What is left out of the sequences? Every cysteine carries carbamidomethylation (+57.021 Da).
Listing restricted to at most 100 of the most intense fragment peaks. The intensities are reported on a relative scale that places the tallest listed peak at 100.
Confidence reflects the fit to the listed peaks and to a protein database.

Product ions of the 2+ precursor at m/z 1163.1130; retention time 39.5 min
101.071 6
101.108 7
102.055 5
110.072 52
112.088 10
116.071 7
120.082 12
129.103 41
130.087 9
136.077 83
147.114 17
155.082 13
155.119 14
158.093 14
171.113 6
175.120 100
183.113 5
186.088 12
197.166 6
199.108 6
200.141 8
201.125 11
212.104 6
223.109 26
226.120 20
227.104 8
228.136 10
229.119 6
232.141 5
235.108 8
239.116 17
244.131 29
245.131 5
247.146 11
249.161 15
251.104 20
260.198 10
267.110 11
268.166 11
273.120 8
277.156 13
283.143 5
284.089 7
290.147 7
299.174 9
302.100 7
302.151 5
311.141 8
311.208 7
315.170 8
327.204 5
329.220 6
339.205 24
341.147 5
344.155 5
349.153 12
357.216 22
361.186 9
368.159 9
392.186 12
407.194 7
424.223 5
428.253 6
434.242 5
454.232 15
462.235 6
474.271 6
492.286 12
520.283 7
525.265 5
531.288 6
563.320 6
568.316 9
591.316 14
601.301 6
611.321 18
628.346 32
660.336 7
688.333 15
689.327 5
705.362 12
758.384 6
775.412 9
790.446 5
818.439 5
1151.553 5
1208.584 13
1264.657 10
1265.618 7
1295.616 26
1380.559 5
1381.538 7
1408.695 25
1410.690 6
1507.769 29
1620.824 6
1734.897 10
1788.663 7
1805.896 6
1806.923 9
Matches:
- KDLYANIVLSGGSTMFPGIADR (very strong)
PTMs: none | Formula: C103H165N27O32S | Calculated monoisotopic mass: 2324.1835 Da | Intensity explained: 66% | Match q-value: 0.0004 | Observed mass: 2324.211 Da
Peak annotations:
- y1, 175.12
- y2, 290.15
- y3, 361.19
- y4, 474.27
- y5, 531.29
- y6, 628.35
- y7, 775.41
- y11, 1151.55
- y12, 1208.58
- y13, 1295.62
- y14, 1408.70
- y15, 1507.77
- y17, 1734.90
- b2, 244.13
- b3, 357.22
- b4, 520.28
- b5, 591.32
- b6, 705.36
- b7, 818.44
- y1-NH3, 158.09
- y2-NH3, 273.12
- y3-NH3, 344.16
- y6-NH3, 611.32
- y7-NH3, 758.38
- b2-H2O, 226.12
- b2-NH3, 227.10
- b3-H2O, 339.21
- b6-NH3, 688.33
- a1, 101.11
- a3, 329.22
- a4, 492.29
- a5, 563.32
- a7, 790.45
- internal PG, 155.08
- internal GI, 171.11
- internal LS-H2O, 183.11
- internal AN, 186.09
- internal NI-CO, 200.14
- internal LS, 201.13
- internal NI, 228.14
- internal DL, 229.12
- internal YA, 235.11
- internal FP, 245.13
- internal LY-CO, 249.16
- internal PGI, 268.17
- internal LY, 277.16
- internal ANI, 299.17
- internal FPG, 302.15
- internal LSGG, 315.17
- internal NIV, 327.20
- internal YAN, 349.15
- internal DLY, 392.19
- internal PGIAD, 454.23
- internal LYAN, 462.24
- Imm-R-NH3, 112.09
- Imm-F, 120.08
- Imm-Y, 136.08

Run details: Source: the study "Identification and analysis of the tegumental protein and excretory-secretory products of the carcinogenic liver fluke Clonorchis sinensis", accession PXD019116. The study covers Rattus norvegicus and Clonorchis sinensis. The sample: time: adult stage. Digestion protease: trypsin. Spectra from LTQ Orbitrap Elite.